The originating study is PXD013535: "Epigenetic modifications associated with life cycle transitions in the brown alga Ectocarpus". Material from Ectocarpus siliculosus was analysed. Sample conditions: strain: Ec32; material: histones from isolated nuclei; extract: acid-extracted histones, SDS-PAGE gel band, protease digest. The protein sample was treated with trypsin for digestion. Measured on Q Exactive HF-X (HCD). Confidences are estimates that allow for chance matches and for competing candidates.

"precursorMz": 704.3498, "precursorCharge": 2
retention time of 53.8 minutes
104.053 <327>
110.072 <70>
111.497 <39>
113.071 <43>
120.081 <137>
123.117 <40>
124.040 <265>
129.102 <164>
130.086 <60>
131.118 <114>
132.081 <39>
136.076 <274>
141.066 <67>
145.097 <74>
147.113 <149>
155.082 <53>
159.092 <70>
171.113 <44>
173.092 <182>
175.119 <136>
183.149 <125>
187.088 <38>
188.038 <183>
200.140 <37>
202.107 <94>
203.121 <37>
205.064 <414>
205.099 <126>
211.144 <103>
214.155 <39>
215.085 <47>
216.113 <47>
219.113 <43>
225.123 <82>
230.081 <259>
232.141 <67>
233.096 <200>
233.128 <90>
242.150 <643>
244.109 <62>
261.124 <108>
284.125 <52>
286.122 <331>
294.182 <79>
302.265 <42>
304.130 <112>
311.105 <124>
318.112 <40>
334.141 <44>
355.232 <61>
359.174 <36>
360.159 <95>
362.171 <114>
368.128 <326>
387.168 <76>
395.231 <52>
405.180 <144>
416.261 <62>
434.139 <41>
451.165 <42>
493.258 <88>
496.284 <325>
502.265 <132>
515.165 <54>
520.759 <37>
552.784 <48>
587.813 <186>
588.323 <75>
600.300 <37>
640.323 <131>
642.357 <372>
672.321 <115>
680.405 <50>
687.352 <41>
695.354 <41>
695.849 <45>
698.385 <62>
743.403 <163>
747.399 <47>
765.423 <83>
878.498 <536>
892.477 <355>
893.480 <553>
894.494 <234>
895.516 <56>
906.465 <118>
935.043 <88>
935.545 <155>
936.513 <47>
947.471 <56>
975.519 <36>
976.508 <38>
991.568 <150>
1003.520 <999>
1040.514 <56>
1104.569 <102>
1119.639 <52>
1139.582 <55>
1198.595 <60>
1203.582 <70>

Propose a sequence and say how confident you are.
ATMTPYTPEALGR
ID confidence: 99%

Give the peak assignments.
175.119: y1 +R, 232.141: y2 +G, 416.261: y4 +AL, 642.357: y6 +PE, 743.403: y7 +T, 906.465: y8 +Y, 1003.520: y9 +P, 502.265: y9²⁺, 1104.569: y10 +T, 552.784: y10²⁺, 173.092: b2 +AT, 304.130: b3 +M, 405.180: b4 +T, 493.258: y9-H2O²⁺, 155.082: b2-H2O, 286.122: b3-H2O, 387.168: b4-H2O, 145.097: a2, 242.150: internal-ALG, 334.141: internal-TMT, 362.171: internal-TPY, 104.053: imm M, 136.076: imm Y

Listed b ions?
b2, b3 and b4.